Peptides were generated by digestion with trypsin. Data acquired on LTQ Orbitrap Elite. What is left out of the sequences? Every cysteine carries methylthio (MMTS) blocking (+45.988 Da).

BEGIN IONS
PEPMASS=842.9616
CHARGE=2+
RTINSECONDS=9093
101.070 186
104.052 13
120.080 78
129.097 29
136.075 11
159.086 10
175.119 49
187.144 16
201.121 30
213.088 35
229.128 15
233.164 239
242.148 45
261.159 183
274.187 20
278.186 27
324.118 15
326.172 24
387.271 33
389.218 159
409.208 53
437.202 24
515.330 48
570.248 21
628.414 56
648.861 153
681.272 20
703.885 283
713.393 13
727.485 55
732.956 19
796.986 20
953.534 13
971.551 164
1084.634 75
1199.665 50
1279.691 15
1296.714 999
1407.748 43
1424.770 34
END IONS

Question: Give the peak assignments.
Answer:
ion	m/z
y1 +R	175.119
y2 +V	274.187
y3 +L	387.271
y4 +Q	515.330
y5 +I	628.414
y6 +V	727.485
y8 +ED	971.551
y9 +I	1084.634
y10 +D	1199.665
y11 +P	1296.714
y11++	648.861
y12 +Q	1424.770
b2 +FL	261.159
b3 +Q	389.218
y8-H2O	953.534
y11-NH3	1279.691
y12-NH3	1407.748
y12-H2O++	703.885
a2	233.164
int(PD)	213.088
int(LQ)	242.148
int(PDI)	326.172
imm(Q)	101.070
imm(F)	120.080

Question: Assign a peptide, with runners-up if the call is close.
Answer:
* FLQPDIEDVIQLVR [90%]

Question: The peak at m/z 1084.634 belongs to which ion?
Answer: The ion at m/z 1084.634 is y9, corresponding to the last 9 residues (IEDVIQLVR), charge 1+.

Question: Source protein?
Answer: Histidine ammonia-lyase (HPBE_LOCUS15083, A0A3P8DLV0), residues 594 to 607.